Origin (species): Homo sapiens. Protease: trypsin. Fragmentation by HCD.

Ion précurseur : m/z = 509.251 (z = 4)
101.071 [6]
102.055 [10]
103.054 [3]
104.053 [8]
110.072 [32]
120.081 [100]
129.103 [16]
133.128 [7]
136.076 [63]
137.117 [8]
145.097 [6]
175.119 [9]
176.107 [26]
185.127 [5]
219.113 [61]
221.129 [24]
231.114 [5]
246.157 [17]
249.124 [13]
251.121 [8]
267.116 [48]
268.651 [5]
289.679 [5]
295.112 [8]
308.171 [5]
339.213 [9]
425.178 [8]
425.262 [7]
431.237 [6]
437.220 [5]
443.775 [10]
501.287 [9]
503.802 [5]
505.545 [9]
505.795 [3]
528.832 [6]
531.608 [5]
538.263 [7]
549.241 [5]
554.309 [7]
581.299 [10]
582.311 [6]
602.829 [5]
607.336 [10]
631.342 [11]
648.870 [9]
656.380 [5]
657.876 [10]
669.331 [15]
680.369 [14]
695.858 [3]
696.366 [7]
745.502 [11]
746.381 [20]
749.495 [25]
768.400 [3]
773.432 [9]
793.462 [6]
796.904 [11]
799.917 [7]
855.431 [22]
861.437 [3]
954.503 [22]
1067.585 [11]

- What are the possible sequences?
  YMFTTEGHIVSVDEHLR [confident, 99%]

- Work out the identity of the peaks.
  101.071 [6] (?)
102.055 [10] (imm(E))
103.054 [3] (?)
104.053 [8] (imm(M))
110.072 [32] (imm(H))
120.081 [100] (imm(F))
129.103 [16] (?)
133.128 [7] (?)
136.076 [63] (imm(Y))
137.117 [8] (?)
145.097 [6] (?)
175.119 [9] (y1)
176.107 [26] (?)
185.127 [5] (?)
219.113 [61] (?)
221.129 [24] (internal-FT-28)
231.114 [5] (internal-FT-18)
246.157 [17] (?)
249.124 [13] (internal-FT)
251.121 [8] (?)
267.116 [48] (a2)
268.651 [5] (y4-18(2+))
289.679 [5] (?)
295.112 [8] (b2)
308.171 [5] (internal-GHI)
339.213 [9] (?)
425.178 [8] (internal-TEGH)
425.262 [7] (y3)
431.237 [6] (?)
437.220 [5] (?)
443.775 [10] (?)
501.287 [9] (?)
503.802 [5] (?)
505.545 [9] (?)
505.795 [3] (?)
528.832 [6] (?)
531.608 [5] (y14(3+))
538.263 [7] (?)
549.241 [5] (?)
554.309 [7] (y4)
581.299 [10] (?)
582.311 [6] (?)
602.829 [5] (y10(2+))
607.336 [10] (?)
631.342 [11] (y11(2+))
648.870 [9] (?)
656.380 [5] (?)
657.876 [10] (?)
669.331 [15] (y5)
680.369 [14] (?)
695.858 [3] (y12(2+))
696.366 [7] (?)
745.502 [11] (?)
746.381 [20] (y13(2+))
749.495 [25] (?)
768.400 [3] (y6)
773.432 [9] (?)
793.462 [6] (?)
796.904 [11] (y14(2+))
799.917 [7] (?)
855.431 [22] (y7)
861.437 [3] (y15-18(2+))
954.503 [22] (y8)
1067.585 [11] (y9)

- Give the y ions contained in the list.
  y1, y3, y4, y5, y6, y7, y8, y9, y10, y11, y12, y13 and y14.

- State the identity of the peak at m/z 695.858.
  At m/z 695.858: y12(2+), corresponding to the last 12 residues (EGHIVSVDEHLR), charge 2+.

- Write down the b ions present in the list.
  b2.

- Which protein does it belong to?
  ER degradation-enhancing alpha-mannosidase-like protein 1 (EDEM1, Q92611), residues 575 to 591.